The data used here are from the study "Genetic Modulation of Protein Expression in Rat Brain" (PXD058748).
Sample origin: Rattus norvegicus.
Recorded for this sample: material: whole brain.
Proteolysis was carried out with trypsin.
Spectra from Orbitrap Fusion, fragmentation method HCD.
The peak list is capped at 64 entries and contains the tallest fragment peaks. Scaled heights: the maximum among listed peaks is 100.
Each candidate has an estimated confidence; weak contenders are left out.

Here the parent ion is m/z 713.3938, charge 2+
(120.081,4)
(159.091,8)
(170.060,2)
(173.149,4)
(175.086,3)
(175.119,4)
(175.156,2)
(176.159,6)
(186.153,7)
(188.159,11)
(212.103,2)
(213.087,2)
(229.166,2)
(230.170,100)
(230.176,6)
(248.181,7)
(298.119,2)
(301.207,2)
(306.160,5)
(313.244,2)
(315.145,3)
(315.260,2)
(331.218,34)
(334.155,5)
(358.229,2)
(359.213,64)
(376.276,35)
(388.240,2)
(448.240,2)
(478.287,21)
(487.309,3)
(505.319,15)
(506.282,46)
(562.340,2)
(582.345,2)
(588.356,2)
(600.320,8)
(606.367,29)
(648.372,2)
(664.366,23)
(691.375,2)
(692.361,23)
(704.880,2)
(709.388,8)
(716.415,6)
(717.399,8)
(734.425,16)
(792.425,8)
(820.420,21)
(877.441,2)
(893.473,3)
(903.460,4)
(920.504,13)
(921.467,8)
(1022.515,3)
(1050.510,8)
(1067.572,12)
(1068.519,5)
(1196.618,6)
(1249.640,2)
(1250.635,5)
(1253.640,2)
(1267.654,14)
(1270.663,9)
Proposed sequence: (tmt)-EFWQTEK(tmt)
Probability: 0.99
PTMs: a TMT 6/10/11-plex tag on the N-terminus and a TMT 6/10/11-plex tag on K7 | Calculated monoisotopic mass: 1424.7706 Da | Precursor mass error: +1.7 ppm | Share of listed intensity explained: 79% | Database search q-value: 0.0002 | Source protein: Calcium uptake protein 1, mitochondrial (Micu1, A0A0G2K0T5) | Taxon: Rattus norvegicus | Residues the ladder does not order: none
Fragment annotation:
immonium F 120.081
immonium W 159.091
whole tag 230.170
int(FW-CO) 306.160
int(WQ) 315.145
a1 331.218
int(FW) 334.155
b1 359.213
y1 376.276
a2 478.287
y2-H2O 487.309
y2 505.319
b2 506.282
y3-H2O 588.356
y3 606.367
a3 664.366
b3 692.361
precursor-NH3²⁺ 704.880
y4-H2O 716.415
y4-NH3 717.399
y4 734.425
a4 792.425
b4 820.420
a5 893.473
b5-H2O 903.460
y5 920.504
b5 921.467
a6 1022.515
b6 1050.510
y6 1067.572